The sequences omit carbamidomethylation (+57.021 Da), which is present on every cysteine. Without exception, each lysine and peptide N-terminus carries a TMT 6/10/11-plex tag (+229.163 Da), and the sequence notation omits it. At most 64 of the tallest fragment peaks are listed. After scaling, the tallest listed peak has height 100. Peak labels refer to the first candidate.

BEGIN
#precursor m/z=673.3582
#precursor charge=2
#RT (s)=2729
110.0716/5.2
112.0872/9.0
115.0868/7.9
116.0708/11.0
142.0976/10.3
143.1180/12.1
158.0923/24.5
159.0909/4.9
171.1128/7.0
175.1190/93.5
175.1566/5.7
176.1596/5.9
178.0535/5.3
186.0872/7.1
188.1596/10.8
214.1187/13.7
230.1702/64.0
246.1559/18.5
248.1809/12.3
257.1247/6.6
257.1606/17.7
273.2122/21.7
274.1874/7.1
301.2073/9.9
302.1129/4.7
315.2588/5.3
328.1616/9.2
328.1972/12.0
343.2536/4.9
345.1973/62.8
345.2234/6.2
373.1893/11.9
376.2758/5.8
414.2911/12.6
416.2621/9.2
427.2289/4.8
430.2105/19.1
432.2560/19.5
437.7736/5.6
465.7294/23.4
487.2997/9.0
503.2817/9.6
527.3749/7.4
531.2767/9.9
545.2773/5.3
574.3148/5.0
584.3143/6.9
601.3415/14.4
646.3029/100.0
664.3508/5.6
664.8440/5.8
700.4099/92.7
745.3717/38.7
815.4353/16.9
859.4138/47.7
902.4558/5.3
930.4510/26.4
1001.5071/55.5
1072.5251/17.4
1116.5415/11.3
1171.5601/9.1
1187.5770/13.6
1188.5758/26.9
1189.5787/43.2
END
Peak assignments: 175.12 (y1 +R); 274.19 (y2 +V); 345.22 (y3 +A); 416.26 (y4 +A); 487.30 (y5 +A); 601.34 (y6 +N); 700.41 (y7 +V); 815.44 (y8 +D); 345.20 (b1 +D); 531.28 (b2 +W); 646.30 (b3 +D); 745.37 (b4 +V); 859.41 (b5 +N); 930.45 (b6 +A); 1072.53 (b8 +AA); 158.09 (y1-NH3); 257.16 (y2-NH3); 328.20 (y3-NH3); 584.31 (y6-NH3); 503.28 (a2); 902.46 (a6); 664.35 (p-H2O++); 664.84 (p-NH3++); 143.12 (AV-CO internal); 171.11 (AV internal); 186.09 (NA internal); 214.12 (VN internal); 257.12 (NAA internal); 302.11 (WD internal); 328.16 (NAAA internal); 112.09 (imm R-NH3); 159.09 (imm W); 230.17 (intact tag)
Hits:
1. DWDVNAAAVR (confidence 99%)
PTMs: only the fixed ones; Elemental formula: C56[13C]4H93N16[15N]O18; Error: +2.2 ppm; Explained intensity: 65%; Cleavages seen: 9 of 9; Observed mass: 1344.702 Da

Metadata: Proteolysis: trypsin.